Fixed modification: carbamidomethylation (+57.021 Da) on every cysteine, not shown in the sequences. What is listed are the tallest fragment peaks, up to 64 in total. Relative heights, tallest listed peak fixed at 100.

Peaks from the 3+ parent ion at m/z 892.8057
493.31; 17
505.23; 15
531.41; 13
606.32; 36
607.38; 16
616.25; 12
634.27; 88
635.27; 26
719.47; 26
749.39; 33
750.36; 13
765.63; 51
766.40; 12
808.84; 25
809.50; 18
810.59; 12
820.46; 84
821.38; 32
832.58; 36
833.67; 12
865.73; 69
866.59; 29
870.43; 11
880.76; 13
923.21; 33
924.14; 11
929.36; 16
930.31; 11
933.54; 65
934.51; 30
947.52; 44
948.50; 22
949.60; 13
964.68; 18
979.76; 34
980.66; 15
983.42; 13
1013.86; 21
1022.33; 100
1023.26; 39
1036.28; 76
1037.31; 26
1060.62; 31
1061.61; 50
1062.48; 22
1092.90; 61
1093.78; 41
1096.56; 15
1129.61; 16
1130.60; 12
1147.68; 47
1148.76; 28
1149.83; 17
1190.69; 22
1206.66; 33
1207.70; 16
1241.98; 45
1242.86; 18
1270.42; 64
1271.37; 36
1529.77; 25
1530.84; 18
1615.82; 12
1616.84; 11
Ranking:
- HGANLILLDISPEIEKLADELCGR (prob. 99%)
Modifications: only the fixed ones; Molecular formula: C116H194N32O38S; Calculated mass: 2675.3953 Da; Precursor error: +0.0 ppm; Matched intensity: 76%; Cleavages seen: 16 of 23; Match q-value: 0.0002; Neutral mass: 2675.395 Da
Peak assignments:
493.31 b5
505.23 y4
606.32 b6
607.38 b6 M+1
634.27 y5
635.27 y5 M+1
719.47 b7
749.39 y6
750.36 y6 M+1
765.63 y13^2+
808.84 y14^2+ or b15^2+
820.46 y7
821.38 y7 M+1
832.58 b8
833.67 b8 M+1
865.73 y15^2+
923.21 y16^2+
929.36 b17^2+
933.54 y8
934.51 y8 M+1
947.52 b9
948.50 b9 M+1
964.68 b18^2+
979.76 y17^2+
1022.33 b19^2+
1036.28 y18^2+
1060.62 b10
1061.61 y9
1062.48 y9 M+1
1092.90 y19^2+
1129.61 b11-H2O
1130.60 b11-H2O M+1
1147.68 b11
1148.76 b11 M+1
1190.69 y10
1241.98 y22^2+
1270.42 y23^2+
1529.77 y13
1530.84 y13 M+1
1615.82 b15

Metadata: Enzyme used for proteolysis: trypsin. The instrument in this experiment was LTQ Orbitrap Elite; ions were fragmented by CID. Low-resolution MS/MS; allow 0.5 m/z on fragment masses.